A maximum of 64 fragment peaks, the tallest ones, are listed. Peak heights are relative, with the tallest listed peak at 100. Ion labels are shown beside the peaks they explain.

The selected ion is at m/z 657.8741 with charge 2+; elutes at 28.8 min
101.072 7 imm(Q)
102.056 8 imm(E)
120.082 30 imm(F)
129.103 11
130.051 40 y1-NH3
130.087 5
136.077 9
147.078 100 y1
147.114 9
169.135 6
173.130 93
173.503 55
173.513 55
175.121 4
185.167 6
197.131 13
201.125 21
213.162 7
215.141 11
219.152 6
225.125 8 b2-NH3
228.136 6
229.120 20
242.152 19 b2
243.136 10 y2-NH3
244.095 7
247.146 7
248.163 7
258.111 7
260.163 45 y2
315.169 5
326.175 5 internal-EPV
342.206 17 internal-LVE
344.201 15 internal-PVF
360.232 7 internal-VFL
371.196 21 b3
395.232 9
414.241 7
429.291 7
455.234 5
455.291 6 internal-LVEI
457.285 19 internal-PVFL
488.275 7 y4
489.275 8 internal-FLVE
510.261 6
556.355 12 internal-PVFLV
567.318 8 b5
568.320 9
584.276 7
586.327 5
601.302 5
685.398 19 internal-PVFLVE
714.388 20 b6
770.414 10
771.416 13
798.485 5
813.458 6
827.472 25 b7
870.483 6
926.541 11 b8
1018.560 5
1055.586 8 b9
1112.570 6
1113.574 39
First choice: IQEPVFLVEIQ
Estimated confidence: high
Modified residues: none; Formula: C62H99N13O18; Theoretical neutral mass: 1313.7231 Da; Error: +8.0 ppm; Share of listed intensity explained: 48%; Protein: Elongation factor 2 (EFT1, P32324); Location: 724-734; Taxon: Saccharomyces cerevisiae; Neutral mass: 1313.734 Da; Specificity: one end was not made by the enzyme

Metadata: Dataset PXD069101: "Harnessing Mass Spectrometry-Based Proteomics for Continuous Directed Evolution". Sample from Saccharomyces cerevisiae. Recorded for this sample: method: nano C18 LC, Orbitrap Fusion DDA, label-free. The peptides result from digestion with trypsin. These are HCD spectra.